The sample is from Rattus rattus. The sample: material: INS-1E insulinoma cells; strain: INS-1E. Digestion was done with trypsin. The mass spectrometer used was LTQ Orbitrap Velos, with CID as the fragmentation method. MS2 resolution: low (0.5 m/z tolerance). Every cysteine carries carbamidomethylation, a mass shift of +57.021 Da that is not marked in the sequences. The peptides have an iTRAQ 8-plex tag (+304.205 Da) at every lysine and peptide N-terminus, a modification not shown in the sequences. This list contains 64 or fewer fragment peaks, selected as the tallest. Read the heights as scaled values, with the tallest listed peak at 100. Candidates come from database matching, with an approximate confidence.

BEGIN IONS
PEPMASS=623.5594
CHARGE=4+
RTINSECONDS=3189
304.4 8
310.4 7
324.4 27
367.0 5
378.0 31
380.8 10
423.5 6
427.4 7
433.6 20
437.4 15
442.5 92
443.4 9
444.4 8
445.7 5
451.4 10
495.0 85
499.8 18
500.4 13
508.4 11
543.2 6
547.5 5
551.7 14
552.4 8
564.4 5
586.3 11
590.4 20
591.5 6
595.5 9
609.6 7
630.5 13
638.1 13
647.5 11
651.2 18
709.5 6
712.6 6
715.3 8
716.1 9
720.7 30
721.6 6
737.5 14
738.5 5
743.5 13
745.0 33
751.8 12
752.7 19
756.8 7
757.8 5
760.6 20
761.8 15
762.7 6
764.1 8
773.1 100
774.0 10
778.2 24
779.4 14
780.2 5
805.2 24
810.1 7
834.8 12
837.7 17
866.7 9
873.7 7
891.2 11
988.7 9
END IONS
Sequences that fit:
#1 RGEIIDNDM[+15.9949]EDEFYLRR: 0.99
Mods: oxidation on M9 | Formula: C99[13C]7H167N30[15N]O36S | Mass error: -1.2 ppm | Matched intensity: 55% | Cleavages seen: 12 of 16 | Source protein: Beta-catenin-like protein 1 (Ctnnbl1, Q4V8K2) | Precursor neutral mass: 2490.208 Da
Labelled peaks: [(773.1, "b_16(3+)"), (442.5, "y_6(2+)"), (495.0, "b_6(2+)"), (378.0, "y_5(2+)"), (324.4, "b_3(2+)"), (805.2, "b_11(2+)"), (760.6, "b_4"), (752.7, "y_11(2+)"), (499.8, "y_7(2+)"), (437.4, "b_5(2+)"), (737.5, "y_5-17"), (551.7, "b_7(2+)"), (743.5, "b_4-17 or y_11-18(2+)"), (638.1, "y_9(2+)"), (647.5, "b_3"), (380.8, "b_4(2+)"), (988.7, "b_6"), (866.7, "y_13(2+)"), (304.4, "y_4(2+)"), (810.1, "y_12(2+)"), (873.7, "b_5"), (564.4, "y_8(2+)"), (738.5, "y_5-17 isotope")]